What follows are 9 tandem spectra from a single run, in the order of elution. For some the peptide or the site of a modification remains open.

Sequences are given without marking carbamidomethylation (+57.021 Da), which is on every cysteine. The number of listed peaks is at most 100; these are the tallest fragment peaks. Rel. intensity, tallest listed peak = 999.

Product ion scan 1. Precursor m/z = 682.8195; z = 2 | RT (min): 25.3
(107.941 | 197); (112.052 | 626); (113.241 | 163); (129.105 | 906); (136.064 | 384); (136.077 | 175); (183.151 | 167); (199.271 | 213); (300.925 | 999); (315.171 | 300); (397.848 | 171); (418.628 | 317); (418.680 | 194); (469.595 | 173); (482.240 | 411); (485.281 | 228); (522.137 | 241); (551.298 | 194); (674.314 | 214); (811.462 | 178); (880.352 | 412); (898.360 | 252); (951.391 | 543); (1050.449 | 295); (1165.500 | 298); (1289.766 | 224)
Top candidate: LKDQDQM[+15.9949]EDAR 60%
Observed mass: 1363.624 Da
Explained peaks:
m/z 880.352: y7
m/z 485.281: b4

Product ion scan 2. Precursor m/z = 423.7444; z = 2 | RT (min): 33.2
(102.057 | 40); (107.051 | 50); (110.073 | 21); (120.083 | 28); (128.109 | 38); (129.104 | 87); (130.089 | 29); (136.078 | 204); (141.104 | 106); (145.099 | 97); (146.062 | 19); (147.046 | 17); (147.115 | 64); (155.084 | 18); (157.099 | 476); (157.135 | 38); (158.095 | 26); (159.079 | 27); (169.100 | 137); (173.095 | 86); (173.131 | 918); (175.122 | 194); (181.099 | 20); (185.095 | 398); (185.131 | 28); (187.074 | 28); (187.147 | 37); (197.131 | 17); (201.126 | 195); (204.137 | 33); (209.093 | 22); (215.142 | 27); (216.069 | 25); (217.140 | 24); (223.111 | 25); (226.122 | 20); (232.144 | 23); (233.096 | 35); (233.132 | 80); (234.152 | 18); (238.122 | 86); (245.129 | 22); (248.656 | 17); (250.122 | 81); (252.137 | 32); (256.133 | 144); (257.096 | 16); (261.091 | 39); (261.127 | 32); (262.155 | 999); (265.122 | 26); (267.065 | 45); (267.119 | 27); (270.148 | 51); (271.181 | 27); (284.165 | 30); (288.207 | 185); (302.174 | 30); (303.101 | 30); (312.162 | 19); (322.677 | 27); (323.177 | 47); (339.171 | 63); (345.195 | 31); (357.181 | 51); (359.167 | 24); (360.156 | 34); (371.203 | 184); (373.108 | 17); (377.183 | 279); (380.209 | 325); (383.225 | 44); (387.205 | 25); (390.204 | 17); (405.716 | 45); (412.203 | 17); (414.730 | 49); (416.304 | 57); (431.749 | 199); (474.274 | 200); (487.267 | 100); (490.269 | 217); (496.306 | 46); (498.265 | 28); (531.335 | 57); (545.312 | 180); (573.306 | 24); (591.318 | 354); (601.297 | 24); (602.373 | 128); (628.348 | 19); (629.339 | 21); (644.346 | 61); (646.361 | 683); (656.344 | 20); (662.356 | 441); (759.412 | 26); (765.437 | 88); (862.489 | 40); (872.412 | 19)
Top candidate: SITAGELR 98%
Mods: none
Observed mass: 845.474 Da
Explained peaks:
m/z 173.131: a2
m/z 646.361: y6
m/z 474.274: y4
m/z 201.126: b2
m/z 175.122: y1
m/z 288.207: y2
m/z 545.312: y5
m/z 102.057: Imm-E
m/z 302.174: b3
m/z 284.165: b3-H2O
m/z 271.181: y2-NH3
m/z 158.095: y1-NH3
m/z 629.339: y6-NH3
m/z 628.348: y6-H2O

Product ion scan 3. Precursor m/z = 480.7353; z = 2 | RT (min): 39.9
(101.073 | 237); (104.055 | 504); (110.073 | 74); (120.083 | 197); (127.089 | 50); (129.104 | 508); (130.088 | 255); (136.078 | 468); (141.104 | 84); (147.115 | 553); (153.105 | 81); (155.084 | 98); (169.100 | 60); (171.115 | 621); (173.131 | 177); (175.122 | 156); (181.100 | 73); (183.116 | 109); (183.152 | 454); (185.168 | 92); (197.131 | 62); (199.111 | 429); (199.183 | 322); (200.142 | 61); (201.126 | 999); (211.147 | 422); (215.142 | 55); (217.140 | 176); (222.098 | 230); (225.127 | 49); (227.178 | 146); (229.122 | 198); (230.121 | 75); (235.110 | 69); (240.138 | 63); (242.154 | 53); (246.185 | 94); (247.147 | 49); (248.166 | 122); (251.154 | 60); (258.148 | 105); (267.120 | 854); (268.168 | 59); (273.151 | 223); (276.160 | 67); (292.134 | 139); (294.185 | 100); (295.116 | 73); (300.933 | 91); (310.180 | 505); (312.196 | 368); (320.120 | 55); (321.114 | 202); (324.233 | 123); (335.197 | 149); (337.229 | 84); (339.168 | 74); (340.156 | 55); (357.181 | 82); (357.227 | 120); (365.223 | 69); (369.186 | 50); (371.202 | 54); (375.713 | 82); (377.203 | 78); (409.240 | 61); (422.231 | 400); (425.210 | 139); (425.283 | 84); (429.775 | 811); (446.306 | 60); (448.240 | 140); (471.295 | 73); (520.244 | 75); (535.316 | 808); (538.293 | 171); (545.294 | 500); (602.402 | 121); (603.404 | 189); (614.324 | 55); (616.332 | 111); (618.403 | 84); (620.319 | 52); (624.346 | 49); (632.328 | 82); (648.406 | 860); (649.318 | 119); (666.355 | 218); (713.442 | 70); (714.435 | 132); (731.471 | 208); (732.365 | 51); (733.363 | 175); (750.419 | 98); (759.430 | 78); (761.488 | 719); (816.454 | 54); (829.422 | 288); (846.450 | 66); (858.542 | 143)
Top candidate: MYQLDYK 99%
Mods: none
Observed mass: 959.456 Da
Explained peaks:
m/z 267.120: a2
m/z 147.115: y1
m/z 129.104: y1-H2O
m/z 310.180: y2
m/z 104.055: Imm-M
m/z 136.078: Imm-Y
m/z 829.422: y6
m/z 130.088: y1-NH3
m/z 101.073: Imm-Q
m/z 666.355: y5
m/z 538.293: y4
m/z 425.210: y3
m/z 357.181: internal QLD
m/z 295.116: b2
Apparently also in the isolation window: TPLIISSTK/2 at m/z 480.30, with b2 199.111, y2 248.166, b3 312.196, y3 335.197, y4 422.231, b4 425.283, y5 535.316, y6 648.406, y7 761.488, y8 858.542

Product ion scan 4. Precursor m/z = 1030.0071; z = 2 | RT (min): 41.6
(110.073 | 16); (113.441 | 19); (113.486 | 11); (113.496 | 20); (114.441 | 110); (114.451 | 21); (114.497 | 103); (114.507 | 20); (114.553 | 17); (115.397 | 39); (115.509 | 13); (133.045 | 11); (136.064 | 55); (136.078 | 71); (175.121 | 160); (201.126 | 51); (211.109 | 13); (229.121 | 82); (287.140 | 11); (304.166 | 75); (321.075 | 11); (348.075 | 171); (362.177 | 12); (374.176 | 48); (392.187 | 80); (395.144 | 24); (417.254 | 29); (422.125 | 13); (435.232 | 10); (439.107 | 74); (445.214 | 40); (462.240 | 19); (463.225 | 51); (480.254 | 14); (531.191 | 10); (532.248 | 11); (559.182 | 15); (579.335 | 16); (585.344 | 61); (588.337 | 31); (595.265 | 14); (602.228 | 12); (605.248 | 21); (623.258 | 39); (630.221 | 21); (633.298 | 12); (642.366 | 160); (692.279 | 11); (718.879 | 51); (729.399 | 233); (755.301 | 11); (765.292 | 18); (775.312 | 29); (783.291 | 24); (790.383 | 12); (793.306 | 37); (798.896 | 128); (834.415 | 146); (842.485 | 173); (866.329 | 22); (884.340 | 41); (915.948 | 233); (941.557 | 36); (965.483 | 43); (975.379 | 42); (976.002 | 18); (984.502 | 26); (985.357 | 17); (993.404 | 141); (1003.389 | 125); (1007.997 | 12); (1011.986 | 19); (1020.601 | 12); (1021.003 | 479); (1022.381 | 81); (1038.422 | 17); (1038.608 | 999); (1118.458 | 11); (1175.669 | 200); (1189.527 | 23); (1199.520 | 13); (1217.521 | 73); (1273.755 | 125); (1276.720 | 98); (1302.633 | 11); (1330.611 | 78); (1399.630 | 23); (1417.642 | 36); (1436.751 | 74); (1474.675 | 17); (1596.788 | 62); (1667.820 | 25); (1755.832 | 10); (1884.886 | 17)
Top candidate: EVYACCTHPVLSGPAIER 98%
Mods: only the fixed ones
Observed mass: 2058.000 Da
Explained peaks:
m/z 1038.608: y10
m/z 1021.003: prec-H2O(2+)
m/z 915.948: y16(2+)
m/z 729.399: y7
m/z 1175.669: y11
m/z 842.485: y8
m/z 175.121: y1
m/z 642.366: y6
m/z 834.415: y15(2+)
m/z 798.896: y14(2+)
m/z 1003.389: b8-H2O
m/z 1276.720: y12
m/z 229.121: b2
m/z 392.187: b3
m/z 1330.611: b11
m/z 304.166: y2
m/z 1436.751: y13
m/z 1217.521: b10
m/z 136.078: Imm-Y
m/z 1596.788: y14
m/z 585.344: y5
m/z 201.126: a2
m/z 463.225: b4
m/z 718.879: y13(2+)
m/z 374.176: b3-H2O
m/z 965.483: y17(2+)
m/z 884.340: b7
m/z 445.214: b4-H2O
m/z 623.258: b5
m/z 1417.642: b12
m/z 941.557: y9
m/z 588.337: y11(2+)
m/z 417.254: y3
m/z 1667.820: y15
m/z 395.144: internal YAC
m/z 783.291: b6
m/z 1399.630: b12-H2O
m/z 1189.527: a10
m/z 866.329: b7-H2O
m/z 605.248: b5-H2O
m/z 1884.886: b17
m/z 1474.675: b13
m/z 579.335: y11-H2O(2+)
m/z 110.073: Imm-H
m/z 559.182: internal CCTH
m/z 595.265: a5
m/z 1199.520: b10-H2O
m/z 211.109: b2-H2O
m/z 422.125: internal CCT
m/z 790.383: y14-NH3(2+)
m/z 1020.601: y10-H2O
m/z 133.045: Imm-C(cam)
m/z 755.301: a6
m/z 1118.458: b9
m/z 321.075: internal CC
m/z 287.140: y2-NH3
m/z 435.232: a4
m/z 1755.832: b16

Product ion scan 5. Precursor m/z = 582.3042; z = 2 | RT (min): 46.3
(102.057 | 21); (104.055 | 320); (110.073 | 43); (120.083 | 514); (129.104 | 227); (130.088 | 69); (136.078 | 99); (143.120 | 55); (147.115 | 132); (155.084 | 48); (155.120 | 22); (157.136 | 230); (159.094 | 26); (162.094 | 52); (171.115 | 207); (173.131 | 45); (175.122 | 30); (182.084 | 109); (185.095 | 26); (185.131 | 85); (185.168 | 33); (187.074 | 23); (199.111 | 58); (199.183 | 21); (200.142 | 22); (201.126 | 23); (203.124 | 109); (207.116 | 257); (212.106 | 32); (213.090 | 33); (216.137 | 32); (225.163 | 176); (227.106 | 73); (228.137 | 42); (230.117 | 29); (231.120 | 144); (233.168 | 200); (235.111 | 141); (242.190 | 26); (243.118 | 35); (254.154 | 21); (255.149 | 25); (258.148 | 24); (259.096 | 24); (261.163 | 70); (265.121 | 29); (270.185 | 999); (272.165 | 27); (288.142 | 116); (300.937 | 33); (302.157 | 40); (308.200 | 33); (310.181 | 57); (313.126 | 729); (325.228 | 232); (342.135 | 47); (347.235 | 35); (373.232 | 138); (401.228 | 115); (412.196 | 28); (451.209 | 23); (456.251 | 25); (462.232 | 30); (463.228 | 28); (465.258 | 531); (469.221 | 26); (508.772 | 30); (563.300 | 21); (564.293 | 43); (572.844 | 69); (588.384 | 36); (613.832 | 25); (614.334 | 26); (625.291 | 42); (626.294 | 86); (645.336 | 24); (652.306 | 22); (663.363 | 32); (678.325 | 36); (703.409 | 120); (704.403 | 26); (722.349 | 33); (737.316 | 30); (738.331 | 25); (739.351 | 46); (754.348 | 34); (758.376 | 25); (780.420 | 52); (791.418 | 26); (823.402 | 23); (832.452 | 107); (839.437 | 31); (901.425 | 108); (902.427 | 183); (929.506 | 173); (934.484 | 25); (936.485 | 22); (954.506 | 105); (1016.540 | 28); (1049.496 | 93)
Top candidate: FSPEDLQSIK 90%
Mods: none
Observed mass: 1162.594 Da
Explained peaks:
m/z 465.258: y8(2+)
m/z 120.083: Imm-F
m/z 207.116: a2
m/z 129.104: y1-H2O
m/z 929.506: y8
m/z 235.111: b2
m/z 147.115: y1
m/z 703.409: y6
m/z 832.452: y7
m/z 130.088: y1-NH3
m/z 342.135: internal PED
m/z 588.384: y5
m/z 347.235: y3
m/z 508.772: y9(2+)
m/z 1016.540: y9
m/z 242.190: y2-H2O
m/z 456.251: y8-H2O(2+)
m/z 102.057: Imm-E

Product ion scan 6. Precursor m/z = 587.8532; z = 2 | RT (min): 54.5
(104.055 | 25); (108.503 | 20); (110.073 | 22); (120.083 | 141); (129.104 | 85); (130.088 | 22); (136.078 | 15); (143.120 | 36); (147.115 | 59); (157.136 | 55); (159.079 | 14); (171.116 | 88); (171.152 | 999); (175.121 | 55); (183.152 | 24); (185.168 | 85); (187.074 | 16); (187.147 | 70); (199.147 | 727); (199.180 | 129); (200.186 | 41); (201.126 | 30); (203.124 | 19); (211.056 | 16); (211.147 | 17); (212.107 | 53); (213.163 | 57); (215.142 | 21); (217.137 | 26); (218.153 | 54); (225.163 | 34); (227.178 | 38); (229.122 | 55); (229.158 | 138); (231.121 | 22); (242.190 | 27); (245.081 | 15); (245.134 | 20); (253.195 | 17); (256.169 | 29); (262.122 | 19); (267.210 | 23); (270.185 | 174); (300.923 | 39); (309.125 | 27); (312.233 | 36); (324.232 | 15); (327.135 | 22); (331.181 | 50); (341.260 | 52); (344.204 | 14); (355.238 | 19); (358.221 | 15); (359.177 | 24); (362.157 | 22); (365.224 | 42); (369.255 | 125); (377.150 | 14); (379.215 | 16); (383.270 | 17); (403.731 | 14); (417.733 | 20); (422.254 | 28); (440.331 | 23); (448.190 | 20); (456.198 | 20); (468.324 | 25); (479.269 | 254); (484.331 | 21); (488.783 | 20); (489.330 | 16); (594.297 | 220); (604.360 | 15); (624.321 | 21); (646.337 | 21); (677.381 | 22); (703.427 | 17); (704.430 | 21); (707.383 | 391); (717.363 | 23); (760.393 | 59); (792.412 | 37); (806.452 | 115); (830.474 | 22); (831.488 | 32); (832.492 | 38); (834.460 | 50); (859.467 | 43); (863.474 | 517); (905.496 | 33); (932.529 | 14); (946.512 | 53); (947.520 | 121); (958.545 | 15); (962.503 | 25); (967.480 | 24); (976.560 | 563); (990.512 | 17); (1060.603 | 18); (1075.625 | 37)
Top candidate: VVLGVLDGGFAK 99%
Mods: none
Observed mass: 1173.692 Da
Explained peaks:
m/z 171.152: a2
m/z 199.147: b2
m/z 976.560: y10
m/z 863.474: y9
m/z 707.383: y7
m/z 479.269: y5
m/z 594.297: y6
m/z 120.083: Imm-F
m/z 369.255: b4
m/z 806.452: y8
m/z 185.168: internal VL-CO
m/z 129.104: y1-H2O
m/z 147.115: y1
m/z 213.163: internal VL
m/z 229.122: internal LD
m/z 218.153: y2
m/z 341.260: a4
m/z 365.224: y3
m/z 1075.625: y11
m/z 312.233: b3
m/z 201.126: y2-NH3
m/z 468.324: b5
m/z 440.331: a5
m/z 130.088: y1-NH3
m/z 488.783: y10(2+)
m/z 262.122: internal GGF
m/z 958.545: y10-H2O
m/z 377.150: internal DGGF
m/z 403.731: y8(2+)
Apparently also in the isolation window: GLVLDQAVFGR/2 at m/z 587.84, with b2 171.116, y1 175.121, b3 270.185, y3 379.215, b4 383.270, y6 677.381, y7 792.412, y8 905.496

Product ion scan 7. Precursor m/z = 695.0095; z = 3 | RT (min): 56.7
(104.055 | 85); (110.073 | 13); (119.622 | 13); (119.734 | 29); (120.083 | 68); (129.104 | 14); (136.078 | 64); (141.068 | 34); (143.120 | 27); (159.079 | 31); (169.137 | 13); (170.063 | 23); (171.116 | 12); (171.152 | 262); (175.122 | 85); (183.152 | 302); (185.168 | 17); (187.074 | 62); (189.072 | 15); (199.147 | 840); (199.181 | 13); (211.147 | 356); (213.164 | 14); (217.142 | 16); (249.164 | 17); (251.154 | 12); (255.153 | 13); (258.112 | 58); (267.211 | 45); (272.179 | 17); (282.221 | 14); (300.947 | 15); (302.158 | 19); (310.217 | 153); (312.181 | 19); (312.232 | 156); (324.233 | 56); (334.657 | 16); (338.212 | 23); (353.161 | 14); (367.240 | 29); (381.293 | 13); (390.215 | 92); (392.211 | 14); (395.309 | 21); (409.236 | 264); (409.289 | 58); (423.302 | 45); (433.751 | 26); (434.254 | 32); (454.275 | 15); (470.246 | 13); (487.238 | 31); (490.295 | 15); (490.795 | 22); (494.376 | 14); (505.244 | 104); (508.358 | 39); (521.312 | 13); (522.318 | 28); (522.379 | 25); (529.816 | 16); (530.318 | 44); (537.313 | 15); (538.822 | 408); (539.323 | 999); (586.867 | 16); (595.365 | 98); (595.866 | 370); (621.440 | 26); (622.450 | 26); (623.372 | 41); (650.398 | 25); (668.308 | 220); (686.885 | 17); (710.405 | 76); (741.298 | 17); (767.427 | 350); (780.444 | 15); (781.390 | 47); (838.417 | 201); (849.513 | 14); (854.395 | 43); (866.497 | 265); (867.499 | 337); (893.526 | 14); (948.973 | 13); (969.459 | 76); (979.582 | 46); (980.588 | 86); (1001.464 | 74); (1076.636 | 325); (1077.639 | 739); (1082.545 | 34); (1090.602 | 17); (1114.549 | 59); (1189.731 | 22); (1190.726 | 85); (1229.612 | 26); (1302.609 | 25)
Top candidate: ADAMSQHLFLMGLYDTNR 99%
Mods: none
Observed mass: 2082.007 Da
Explained peaks:
m/z 668.308: y5
m/z 838.417: y7
m/z 505.244: y4
m/z 390.215: y3
m/z 104.055: Imm-M
m/z 175.122: y1
m/z 969.459: y8
m/z 1001.464: b9
m/z 120.083: Imm-F
m/z 136.078: Imm-Y
m/z 187.074: b2
m/z 1114.549: b10
m/z 258.112: b3
m/z 781.390: y6
m/z 854.395: b8
m/z 1082.545: y9
m/z 487.238: y4-H2O
m/z 159.079: a2
m/z 1229.612: y10
m/z 1302.609: b12
m/z 334.657: y5(2+)
m/z 948.973: y16(2+)
m/z 110.073: Imm-H

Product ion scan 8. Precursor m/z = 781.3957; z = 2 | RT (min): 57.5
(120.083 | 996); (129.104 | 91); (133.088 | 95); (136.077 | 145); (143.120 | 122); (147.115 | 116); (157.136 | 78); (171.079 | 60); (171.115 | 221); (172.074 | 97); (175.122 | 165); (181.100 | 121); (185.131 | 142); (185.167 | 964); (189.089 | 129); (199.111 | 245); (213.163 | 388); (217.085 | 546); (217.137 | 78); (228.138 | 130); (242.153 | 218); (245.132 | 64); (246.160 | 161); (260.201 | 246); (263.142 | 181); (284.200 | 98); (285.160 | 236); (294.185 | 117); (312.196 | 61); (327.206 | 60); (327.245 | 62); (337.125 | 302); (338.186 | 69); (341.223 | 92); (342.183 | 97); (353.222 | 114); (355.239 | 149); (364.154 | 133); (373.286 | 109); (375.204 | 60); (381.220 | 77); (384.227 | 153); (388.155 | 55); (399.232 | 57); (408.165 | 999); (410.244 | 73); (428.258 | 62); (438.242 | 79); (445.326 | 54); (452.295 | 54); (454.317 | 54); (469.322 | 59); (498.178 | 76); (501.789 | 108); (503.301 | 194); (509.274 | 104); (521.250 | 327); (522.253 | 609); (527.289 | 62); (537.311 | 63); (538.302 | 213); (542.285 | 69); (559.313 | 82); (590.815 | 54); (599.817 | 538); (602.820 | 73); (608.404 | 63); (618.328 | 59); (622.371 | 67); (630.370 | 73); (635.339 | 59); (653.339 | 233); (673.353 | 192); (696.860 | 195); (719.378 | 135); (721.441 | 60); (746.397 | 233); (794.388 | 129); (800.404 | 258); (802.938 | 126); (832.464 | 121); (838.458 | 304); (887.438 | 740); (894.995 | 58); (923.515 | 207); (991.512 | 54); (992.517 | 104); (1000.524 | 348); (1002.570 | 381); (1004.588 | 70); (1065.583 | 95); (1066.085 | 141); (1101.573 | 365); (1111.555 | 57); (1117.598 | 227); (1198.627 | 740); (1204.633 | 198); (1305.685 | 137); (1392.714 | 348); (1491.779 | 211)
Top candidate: TDFPTLSFDTVYR 99%
Mods: none
Observed mass: 1560.777 Da
Explained peaks:
m/z 120.083: Imm-F
m/z 1198.627: y10
m/z 887.438: y7
m/z 217.085: b2
m/z 599.817: y10(2+)
m/z 1101.573: y9
m/z 1000.524: y8
m/z 800.404: y6
m/z 653.339: y5
m/z 538.302: y4
m/z 673.353: y11(2+)
m/z 175.122: y1
m/z 136.077: Imm-Y
m/z 364.154: b3
m/z 189.089: a2
m/z 294.185: internal PTL-H2O
m/z 338.186: y2
m/z 542.285: y9-H2O(2+)
m/z 312.196: internal PTL
m/z 399.232: internal PTLS
m/z 590.815: y10-H2O(2+)
Apparently also in the isolation window: VLNGLGIAIVSTSEGVITDKEAR/3 at m/z 781.45, with b2 213.163, y2 246.160, b3 327.206, y3 375.204, b4 384.227, y4 503.301, y5 618.328, y6 719.378, y7 832.464, y10 1117.598, y11 1204.633, y12 1305.685, y13 1392.714, y14 1491.779

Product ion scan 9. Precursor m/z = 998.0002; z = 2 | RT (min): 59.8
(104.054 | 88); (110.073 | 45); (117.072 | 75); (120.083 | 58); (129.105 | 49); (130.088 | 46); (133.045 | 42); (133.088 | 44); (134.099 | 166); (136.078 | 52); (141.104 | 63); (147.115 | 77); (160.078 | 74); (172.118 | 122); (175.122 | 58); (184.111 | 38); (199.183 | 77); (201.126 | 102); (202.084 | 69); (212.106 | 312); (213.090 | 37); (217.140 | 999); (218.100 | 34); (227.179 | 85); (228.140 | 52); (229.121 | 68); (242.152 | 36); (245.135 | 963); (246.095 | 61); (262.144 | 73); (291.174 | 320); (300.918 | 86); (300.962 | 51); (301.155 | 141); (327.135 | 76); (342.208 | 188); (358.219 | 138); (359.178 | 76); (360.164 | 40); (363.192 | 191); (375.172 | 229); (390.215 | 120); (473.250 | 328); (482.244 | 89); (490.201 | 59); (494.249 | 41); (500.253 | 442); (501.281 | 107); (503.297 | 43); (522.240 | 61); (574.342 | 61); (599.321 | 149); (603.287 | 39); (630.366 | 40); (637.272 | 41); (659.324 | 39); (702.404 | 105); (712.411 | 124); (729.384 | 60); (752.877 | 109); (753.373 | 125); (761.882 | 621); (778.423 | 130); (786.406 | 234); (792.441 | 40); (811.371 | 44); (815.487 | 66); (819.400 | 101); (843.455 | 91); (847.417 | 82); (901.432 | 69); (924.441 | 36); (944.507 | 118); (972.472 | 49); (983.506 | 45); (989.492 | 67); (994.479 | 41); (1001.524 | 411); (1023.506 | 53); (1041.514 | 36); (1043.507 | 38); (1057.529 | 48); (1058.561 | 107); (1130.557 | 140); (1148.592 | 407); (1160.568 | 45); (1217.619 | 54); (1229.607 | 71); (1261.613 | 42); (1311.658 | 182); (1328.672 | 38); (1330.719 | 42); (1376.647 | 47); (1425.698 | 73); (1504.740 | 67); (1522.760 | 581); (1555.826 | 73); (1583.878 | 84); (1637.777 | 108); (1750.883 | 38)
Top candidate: MLLDPNYFGTMLVHTDK 99%
Mods: none
Observed mass: 1993.986 Da
Explained peaks:
m/z 217.140: a2
m/z 245.135: b2
m/z 761.882: y13(2+)
m/z 1522.760: y13
m/z 500.253: y4
m/z 1001.524: y9
m/z 1148.592: y10
m/z 473.250: b4
m/z 212.106: internal PN
m/z 375.172: internal PNY
m/z 363.192: y3
m/z 342.208: internal LLD
m/z 1311.658: y11
m/z 599.321: y5
m/z 358.219: b3
m/z 753.373: y13-NH3(2+)
m/z 712.411: y6
m/z 944.507: y8
m/z 752.877: y13-H2O(2+)
m/z 1637.777: y14
m/z 201.126: internal LD-CO
m/z 819.400: y14(2+)
m/z 843.455: y7
m/z 482.244: y4-H2O
m/z 104.054: Imm-M
m/z 227.179: internal LL
m/z 847.417: b7
m/z 199.183: internal LL-CO
m/z 147.115: y1
m/z 327.135: internal DPN
m/z 262.144: y2
m/z 1425.698: y12
m/z 229.121: internal LD
m/z 1504.740: y13-H2O
m/z 989.492: prec-NH3(2+)
m/z 522.240: internal PNYF
m/z 490.201: internal DPNY
m/z 120.083: Imm-F
m/z 136.078: Imm-Y
m/z 129.105: y1-H2O
m/z 130.088: y1-NH3
m/z 983.506: y9-H2O
m/z 110.073: Imm-H
m/z 994.479: b8
m/z 1750.883: y15
m/z 184.111: internal PN-CO
m/z 213.090: internal DP

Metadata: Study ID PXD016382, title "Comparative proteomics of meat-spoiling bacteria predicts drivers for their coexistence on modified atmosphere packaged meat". The sample: material: bacterial cells; medium: meat simulation medium; time: exponential growth phase. The peptides come from proteins digested with trypsin. The peptide ions were fragmented by HCD; the mass spectrometer was Q Exactive HF-X.